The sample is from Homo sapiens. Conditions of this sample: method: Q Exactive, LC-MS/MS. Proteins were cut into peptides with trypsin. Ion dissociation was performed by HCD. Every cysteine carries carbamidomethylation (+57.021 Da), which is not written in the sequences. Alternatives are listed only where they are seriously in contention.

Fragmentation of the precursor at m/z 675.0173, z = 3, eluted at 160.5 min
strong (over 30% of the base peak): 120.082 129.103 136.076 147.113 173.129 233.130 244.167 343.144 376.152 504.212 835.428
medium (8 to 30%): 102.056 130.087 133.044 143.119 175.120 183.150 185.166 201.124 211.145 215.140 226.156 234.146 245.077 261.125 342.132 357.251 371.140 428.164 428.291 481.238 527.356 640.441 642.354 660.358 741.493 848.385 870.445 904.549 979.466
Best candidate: SLPYN[Deamidated]QPGTCYTLVALPK
Conf.: 60%
Next best: SLPYNQ[Deamidated]PGTCYTLVALPK [40%]
The peaks do not settle the modification site.
Protein match: Coatomer subunit gamma-1 (COPG1, Q9Y678); Organism: Homo sapiens; Measured neutral mass: 2022.030 Da
Assigned peaks, assuming the first:
- 147.11: y1
- 244.17: y2
- 357.25: y3
- 428.29: y4
- 527.36: y5
- 640.44: y6
- 741.49: y7
- 904.55: y8
- 660.36: y12^2+
- 201.12: b2
- 129.10: y1-H2O
- 130.09: y1-NH3
- 226.16: y2-H2O
- 173.13: a2
- 183.15: LP-CO internal
- 211.15: LP internal
- 215.14: TL internal
- 233.13: PY-CO internal
- 261.13: PY internal
- 376.15: PYN[Deamidated] internal
- 504.21: PYN[Deamidated]Q internal
- 133.04: imm(C(cam))
- 136.08: imm(Y)